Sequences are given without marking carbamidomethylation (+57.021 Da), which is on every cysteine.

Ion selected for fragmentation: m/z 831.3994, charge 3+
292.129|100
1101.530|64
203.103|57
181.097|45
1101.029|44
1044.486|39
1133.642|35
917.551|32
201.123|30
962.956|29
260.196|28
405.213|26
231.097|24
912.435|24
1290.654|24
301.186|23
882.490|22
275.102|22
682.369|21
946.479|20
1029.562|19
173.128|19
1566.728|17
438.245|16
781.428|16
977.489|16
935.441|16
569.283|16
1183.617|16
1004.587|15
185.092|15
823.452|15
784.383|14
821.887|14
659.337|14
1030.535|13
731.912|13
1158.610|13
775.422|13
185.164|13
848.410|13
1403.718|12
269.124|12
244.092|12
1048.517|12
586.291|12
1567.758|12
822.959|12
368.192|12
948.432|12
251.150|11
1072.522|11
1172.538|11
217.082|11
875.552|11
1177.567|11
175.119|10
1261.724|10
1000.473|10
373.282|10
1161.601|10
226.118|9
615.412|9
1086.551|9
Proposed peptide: YQLYTGAEPTTSEFTVLMHGPK + a sodium ion in place of a proton (+21.982 Da) (site open), 90%
Source protein: Sarcalumenin (Srl, Q7TQ48)
Position in protein: 120-141
Species: Mus musculus
Observed mass: 2491.176 Da
Ion assignments:
275.102  b2-NH3
292.129  b2
301.186  y3
405.213  b3
438.245  y4
569.283  y5
682.369  y6
781.428  y7
848.410  y15 2+
882.490  y8
912.435  y17 2+
962.956  y18 2+
1029.562  y9
1044.486  y19 2+
1101.029  y20 2+
1101.530  y20 2+ isotope

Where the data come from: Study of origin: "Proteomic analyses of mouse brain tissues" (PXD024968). Organism: Mus musculus. The proteins were cleaved with trypsin. Fragmentation was carried out by HCD, with Q Exactive HF as the instrument.